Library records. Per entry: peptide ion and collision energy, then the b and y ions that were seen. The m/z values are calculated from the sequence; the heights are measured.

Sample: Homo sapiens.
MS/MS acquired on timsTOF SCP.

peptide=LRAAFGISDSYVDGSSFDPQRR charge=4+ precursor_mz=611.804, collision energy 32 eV
230.143 29 y3^2
270.192 34 b2
278.669 86 y4^2
341.230 54 b3
365.224 61 b7^2
408.740 56 b8^2
412.267 46 b4
453.233 8 y7^2
466.253 42 b9^2
525.260 100 y9^2
556.331 51 y4
559.335 41 b5
582.773 77 y10^2
591.301 35 b11^2
616.357 54 b6
632.307 97 y11^2
671.358 25 y5
713.839 46 y12^2
729.441 30 b7
757.355 37 y13^2
814.869 45 y14^2
816.473 37 b8
858.385 63 y15^2
931.500 15 b9
1018.532 9 b10
1049.512 46 y9
1135.545 8 b21^2
1164.539 15 y10

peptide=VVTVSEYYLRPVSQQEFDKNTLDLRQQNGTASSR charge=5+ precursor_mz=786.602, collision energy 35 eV
300.192 75 b3
578.289 41 y6
609.321 62 y11^2
666.834 100 y12^2
692.332 41 y7
723.376 75 y13^2
773.900 43 y14^2
778.398 69 b7
1026.017 33 y18^2

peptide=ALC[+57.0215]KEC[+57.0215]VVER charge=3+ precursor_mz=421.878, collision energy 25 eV
304.162 100 y2
403.230 72 y3
460.237 76 y7^2
502.298 61 y4
540.252 91 y8^2
545.257 25 b9^2
596.794 71 y9^2
662.329 45 y5
791.372 36 y6

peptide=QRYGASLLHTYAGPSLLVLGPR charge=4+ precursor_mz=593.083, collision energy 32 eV
272.172 12 y2
285.167 14 b2
329.193 44 y3
442.277 100 y4
448.230 17 b3
505.252 8 b4
513.778 31 b9^2
540.332 12 y11^2
541.346 42 y5
564.301 53 b10^2
576.289 18 b5
645.833 20 b11^2
654.430 22 y6
663.321 30 b6
672.388 7 y13^2
681.352 20 b12^2
709.862 28 b13^2
758.389 16 b14^2
767.514 16 y7
776.405 6 b7
801.905 11 b15^2
854.546 6 y8
858.447 9 b16^2
889.489 25 b8
897.517 15 y17^2
914.989 15 b17^2
1026.548 6 b9
1127.596 6 b10

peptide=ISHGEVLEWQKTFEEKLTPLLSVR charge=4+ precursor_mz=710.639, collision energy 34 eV
338.182 51 b3
361.219 69 y3
474.303 52 y4
524.246 58 b5
526.264 100 b9^2
587.388 98 y5
623.315 46 b6
654.341 14 b11^2
684.440 80 y6
785.488 40 y7
865.441 45 b8

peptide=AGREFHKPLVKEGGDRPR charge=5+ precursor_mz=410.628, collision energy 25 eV
272.172 40 y2
285.167 23 b3
329.175 69 y6^2
393.696 100 y7^2
413.720 98 b7^2
414.210 36 b4
428.273 17 y3
457.744 52 y8^2
462.246 94 b8^2
507.278 45 y9^2
561.278 29 b5
568.322 81 b10^2
657.343 27 y6
786.385 8 y7
826.432 21 b7

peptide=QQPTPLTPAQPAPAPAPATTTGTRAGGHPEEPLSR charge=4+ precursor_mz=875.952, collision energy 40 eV
354.177 9 b3
455.225 100 b4
552.278 17 b5
730.373 32 y6
766.409 46 b7
827.426 78 y7
883.943 47 y17^2
919.461 16 y18^2
967.988 51 y19^2
1062.558 32 b10
1136.078 49 y23^2

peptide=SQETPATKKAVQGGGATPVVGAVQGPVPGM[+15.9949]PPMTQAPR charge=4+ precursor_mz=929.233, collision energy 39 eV
272.172 70 y2
345.140 22 b3
446.188 59 b4
449.234 82 y8^2
572.315 71 y5
599.789 100 y11^2
614.278 45 b6
697.850 89 y13^2
726.360 9 y14^2
790.390 21 y15^2
800.408 20 y7
806.918 32 b17^2
855.444 61 b18^2
897.461 38 y8
904.979 79 b19^2
971.516 20 b9
1018.542 36 b22^2
1044.496 53 y9
1068.076 52 b23^2
1198.571 56 y11
1258.677 24 b27^2
1394.692 45 y13